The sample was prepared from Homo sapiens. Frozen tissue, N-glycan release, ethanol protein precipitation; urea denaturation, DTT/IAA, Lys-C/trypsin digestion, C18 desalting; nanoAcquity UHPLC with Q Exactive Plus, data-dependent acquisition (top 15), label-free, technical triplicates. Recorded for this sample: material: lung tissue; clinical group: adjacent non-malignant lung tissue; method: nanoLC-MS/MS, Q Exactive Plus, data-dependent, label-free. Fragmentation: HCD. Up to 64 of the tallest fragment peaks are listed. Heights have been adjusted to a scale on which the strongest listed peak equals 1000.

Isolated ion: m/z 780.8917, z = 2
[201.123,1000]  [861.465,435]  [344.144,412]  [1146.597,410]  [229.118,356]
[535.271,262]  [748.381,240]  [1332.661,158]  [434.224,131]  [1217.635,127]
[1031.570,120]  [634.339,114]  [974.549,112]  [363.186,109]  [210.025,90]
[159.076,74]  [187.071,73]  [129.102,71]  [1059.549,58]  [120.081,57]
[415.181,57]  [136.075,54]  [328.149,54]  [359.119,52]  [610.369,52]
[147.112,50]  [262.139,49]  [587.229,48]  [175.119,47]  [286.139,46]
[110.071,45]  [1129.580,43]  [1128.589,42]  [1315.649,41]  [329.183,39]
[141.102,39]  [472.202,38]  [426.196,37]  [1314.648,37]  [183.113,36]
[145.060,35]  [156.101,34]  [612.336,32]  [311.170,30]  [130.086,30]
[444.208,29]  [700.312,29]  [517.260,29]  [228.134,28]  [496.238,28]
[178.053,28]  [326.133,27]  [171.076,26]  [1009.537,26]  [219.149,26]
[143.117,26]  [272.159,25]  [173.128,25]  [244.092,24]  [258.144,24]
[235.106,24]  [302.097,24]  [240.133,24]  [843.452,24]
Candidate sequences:
#1 DIDAN(deam)GILNVTATDK 99%
Matched intensity: 82% | Precursor neutral mass: 1559.769 Da
Fragment assignments: y1-H2O = 129.102 | y1-NH3 = 130.086 | y1 = 147.112 | int(DA-CO) = 159.076 | int(DA) = 187.071 | a2 = 201.123 | int(LN) = 228.134 | b2 = 229.118 | int(AN(deam)G) = 244.092 | y2 = 262.139 | int(VTA) = 272.159 | int(N(deam)GI) = 286.139 | int(DAN(deam)) = 302.097 | b3-H2O = 326.133 | b3 = 344.144 | int(DAN(deam)G) = 359.119 | y3 = 363.186 | b4 = 415.181 | y4 = 434.224 | y5-H2O = 517.260 | y5 = 535.271 | b6 = 587.229 | y6 = 634.339 | b7 = 700.312 | y7 = 748.381 | y8-H2O = 843.452 | y8 = 861.465 | y9 = 974.549 | y10 = 1031.570 | y11-H2O = 1128.589 | y11-NH3 = 1129.580 | y11 = 1146.597 | y12 = 1217.635 | y13-H2O = 1314.648 | y13-H2O+i = 1315.649 | y13 = 1332.661